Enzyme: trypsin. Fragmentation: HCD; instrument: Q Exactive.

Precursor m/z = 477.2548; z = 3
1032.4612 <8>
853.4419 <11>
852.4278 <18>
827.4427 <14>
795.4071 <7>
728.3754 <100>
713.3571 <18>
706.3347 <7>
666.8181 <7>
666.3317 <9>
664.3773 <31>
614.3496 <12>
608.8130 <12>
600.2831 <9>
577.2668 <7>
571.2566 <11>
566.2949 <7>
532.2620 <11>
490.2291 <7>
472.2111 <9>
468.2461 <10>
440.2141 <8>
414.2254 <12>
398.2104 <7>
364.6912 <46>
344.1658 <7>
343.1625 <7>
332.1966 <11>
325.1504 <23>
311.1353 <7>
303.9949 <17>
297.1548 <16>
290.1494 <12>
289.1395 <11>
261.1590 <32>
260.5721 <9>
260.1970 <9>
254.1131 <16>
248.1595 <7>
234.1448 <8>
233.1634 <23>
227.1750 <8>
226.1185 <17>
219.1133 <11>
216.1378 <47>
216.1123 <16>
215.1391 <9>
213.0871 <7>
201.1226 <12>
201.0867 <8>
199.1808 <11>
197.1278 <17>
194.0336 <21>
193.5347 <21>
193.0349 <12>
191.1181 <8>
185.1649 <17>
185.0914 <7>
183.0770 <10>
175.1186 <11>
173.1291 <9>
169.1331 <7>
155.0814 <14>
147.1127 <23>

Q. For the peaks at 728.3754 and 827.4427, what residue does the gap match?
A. Between the peaks lies a gap of 99.0673, matching valine (V), for which the residue mass is 99.0684.

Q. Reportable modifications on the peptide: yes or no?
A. Yes. On the peptide: oxidation on M10.

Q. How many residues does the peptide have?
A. Number of residues: 13.

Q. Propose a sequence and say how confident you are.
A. EAAAFLVPVM[+15.9949]THK
Certainty: 99%

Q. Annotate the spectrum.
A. 147.1127 is y1, 183.0770 is b2-H2O, 201.0867 is b2, 254.1131 is b3-H2O, 290.1494 is int AAF, 325.1504 is b4-H2O, 332.1966 is int AFL, 343.1625 is b4, 344.1658 is int PVM[+15.9949], 364.6912 is y6^2, 414.2254 is y7^2, 490.2291 is b5, 664.3773 is y6-CH4SO, 728.3754 is y6, 827.4427 is y7

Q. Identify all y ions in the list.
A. y1, y6 and y7.

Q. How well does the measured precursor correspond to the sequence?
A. Taking 477.2551 as the calculated m/z, the error equals -0.7 ppm.

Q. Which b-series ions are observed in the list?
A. b2, b4 and b5.

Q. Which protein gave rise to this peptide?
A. Collagen type XV alpha 1 chain (COL15A1, F1MUC5), residues 144 to 156.